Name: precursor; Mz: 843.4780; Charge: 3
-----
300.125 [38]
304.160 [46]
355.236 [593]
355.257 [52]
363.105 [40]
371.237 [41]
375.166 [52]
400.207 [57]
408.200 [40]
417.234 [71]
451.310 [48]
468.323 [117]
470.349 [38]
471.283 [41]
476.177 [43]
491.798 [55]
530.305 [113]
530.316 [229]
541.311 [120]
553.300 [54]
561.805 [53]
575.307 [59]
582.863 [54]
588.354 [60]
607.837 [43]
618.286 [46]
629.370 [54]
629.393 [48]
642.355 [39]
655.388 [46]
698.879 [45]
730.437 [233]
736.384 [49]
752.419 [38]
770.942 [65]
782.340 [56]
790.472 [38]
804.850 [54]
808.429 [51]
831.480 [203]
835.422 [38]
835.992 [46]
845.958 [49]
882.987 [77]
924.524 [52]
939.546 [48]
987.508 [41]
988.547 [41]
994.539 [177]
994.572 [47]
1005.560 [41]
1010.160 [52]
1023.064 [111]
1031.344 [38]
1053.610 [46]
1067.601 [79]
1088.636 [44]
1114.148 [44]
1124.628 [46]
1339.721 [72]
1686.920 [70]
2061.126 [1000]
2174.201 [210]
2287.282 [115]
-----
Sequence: [Carbamidomethyl]-ALLLPVTKDPSTLQYTTVINQR (40%)
Fragment annotation:
-----
300.125 [38] = unassigned
304.160 [46] = unassigned
355.236 [593] = b3
355.257 [52] = unassigned
363.105 [40] = unassigned
371.237 [41] = unassigned
375.166 [52] = unassigned
400.207 [57] = unassigned
408.200 [40] = unassigned
417.234 [71] = unassigned
451.310 [48] = unassigned
468.323 [117] = b4
470.349 [38] = unassigned
471.283 [41] = unassigned
476.177 [43] = unassigned
491.798 [55] = unassigned
530.305 [113] = y4
530.316 [229] = unassigned
541.311 [120] = unassigned
553.300 [54] = unassigned
561.805 [53] = y9 2+
575.307 [59] = unassigned
582.863 [54] = unassigned
588.354 [60] = unassigned
607.837 [43] = unassigned
618.286 [46] = unassigned
629.370 [54] = y5
629.393 [48] = unassigned
642.355 [39] = unassigned
655.388 [46] = unassigned
698.879 [45] = unassigned
730.437 [233] = y6
736.384 [49] = unassigned
752.419 [38] = unassigned
770.942 [65] = unassigned
782.340 [56] = unassigned
790.472 [38] = unassigned
804.850 [54] = unassigned
808.429 [51] = unassigned
831.480 [203] = y7
835.422 [38] = unassigned
835.992 [46] = unassigned
845.958 [49] = unassigned
882.987 [77] = unassigned
924.524 [52] = unassigned
939.546 [48] = unassigned
987.508 [41] = unassigned
988.547 [41] = unassigned
994.539 [177] = y8
994.572 [47] = unassigned
1005.560 [41] = unassigned
1010.160 [52] = unassigned
1023.064 [111] = unassigned
1031.344 [38] = unassigned
1053.610 [46] = unassigned
1067.601 [79] = unassigned
1088.636 [44] = b10-NH3
1114.148 [44] = unassigned
1124.628 [46] = unassigned
1339.721 [72] = unassigned
1686.920 [70] = unassigned
2061.126 [1000] = y18
2174.201 [210] = y19
2287.282 [115] = y20
-----

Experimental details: Sample species: Arabidopsis thaliana. Seedling proteins extracted in sucrose/Tris buffer, anti-GFP magnetic bead immunoprecipitation, DTT reduction, iodoacetamide alkylation, trypsin digestion; Easy-nLC 1200 coupled to timsTOF Pro LC-MS/MS. Experimental condition: material: seedlings; time: 10 days; extract: anti-GFP immunoprecipitation. The digestion used trypsin. MS instrument: timsTOF Pro | fragmentation: CID.